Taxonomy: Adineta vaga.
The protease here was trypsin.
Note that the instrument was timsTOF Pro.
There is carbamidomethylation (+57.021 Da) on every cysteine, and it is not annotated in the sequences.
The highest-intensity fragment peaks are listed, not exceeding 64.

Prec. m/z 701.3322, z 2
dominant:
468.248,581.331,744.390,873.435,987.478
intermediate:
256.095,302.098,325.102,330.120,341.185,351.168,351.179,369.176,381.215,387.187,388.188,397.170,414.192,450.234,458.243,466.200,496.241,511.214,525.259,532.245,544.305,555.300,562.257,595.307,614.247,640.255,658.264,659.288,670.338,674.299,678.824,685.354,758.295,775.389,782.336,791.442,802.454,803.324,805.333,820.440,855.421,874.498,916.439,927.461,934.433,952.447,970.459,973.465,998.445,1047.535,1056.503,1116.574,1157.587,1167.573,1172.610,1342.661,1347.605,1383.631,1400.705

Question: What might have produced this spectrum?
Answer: EDGLNEYLSSFK
Confidence: 0.99

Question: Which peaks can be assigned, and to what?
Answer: 381.22: y(3); 468.25: y(4); 581.33: y(5); 744.39: y(6); 873.44: y(7); 987.48: y(8); 1157.59: y(10); 302.10: b(3); 658.26: b(6); 934.43: b(8); 450.23: y(4)-H2O; 855.42: y(7)-H2O; 970.46: y(8)-NH3; 397.17: b(4)-H2O; 511.21: b(5)-H2O; 640.26: b(6)-H2O; 803.32: b(7)-H2O

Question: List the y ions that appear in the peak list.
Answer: y3, y4, y5, y6, y7, y8 and y10.

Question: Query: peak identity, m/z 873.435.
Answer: The peak at m/z 873.435 is assigned to y(7), which represents the last 7 residues (EYLSSFK), charge 1+.